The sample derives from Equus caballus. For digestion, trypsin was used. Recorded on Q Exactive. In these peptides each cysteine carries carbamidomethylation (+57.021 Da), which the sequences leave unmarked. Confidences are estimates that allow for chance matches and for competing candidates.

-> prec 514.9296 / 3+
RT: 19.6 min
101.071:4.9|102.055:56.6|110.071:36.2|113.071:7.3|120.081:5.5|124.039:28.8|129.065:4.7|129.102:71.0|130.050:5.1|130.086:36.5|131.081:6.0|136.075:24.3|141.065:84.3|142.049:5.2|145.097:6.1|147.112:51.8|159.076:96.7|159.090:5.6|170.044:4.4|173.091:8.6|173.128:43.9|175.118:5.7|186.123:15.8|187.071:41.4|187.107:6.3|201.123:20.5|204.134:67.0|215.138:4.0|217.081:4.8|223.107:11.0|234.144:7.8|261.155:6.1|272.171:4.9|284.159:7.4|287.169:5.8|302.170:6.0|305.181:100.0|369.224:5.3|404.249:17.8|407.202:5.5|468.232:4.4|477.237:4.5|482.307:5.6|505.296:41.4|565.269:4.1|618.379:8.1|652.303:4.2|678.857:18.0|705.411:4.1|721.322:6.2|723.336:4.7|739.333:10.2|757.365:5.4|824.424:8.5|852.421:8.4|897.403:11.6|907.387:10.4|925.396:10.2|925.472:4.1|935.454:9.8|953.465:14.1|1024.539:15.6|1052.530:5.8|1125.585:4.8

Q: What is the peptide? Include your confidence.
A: GESYRGTSSITVTGK (near certain, 99%)

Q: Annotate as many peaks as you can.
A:
y3: 305.181
a2: 159.076
y1-H2O: 129.102
y2: 204.134
immonium E: 102.055
y1: 147.112
internal SI-CO: 173.128
y5: 505.296
b2: 187.071
y1-NH3: 130.086
immonium Y: 136.075
internal SI: 201.123
y13++: 678.857
y4: 404.249
y2-H2O: 186.123
a9: 897.403
b9-H2O: 907.387
b9: 925.396
y6: 618.379
internal SIT-H2O: 284.159
y2-NH3: 187.107
internal SIT: 302.170
y3-H2O: 287.169
internal SYR: 407.202
internal ES: 217.081
y7: 705.411
internal IT: 215.138

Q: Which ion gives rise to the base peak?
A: The m/z 305.181 peak is y3, meaning the last 3 residues (TGK), charge 1+.

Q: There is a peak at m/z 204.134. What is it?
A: You are looking at y2 at m/z 204.134, which corresponds to the last 2 residues (GK), charge 1+.

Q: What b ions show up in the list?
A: b2 and b9.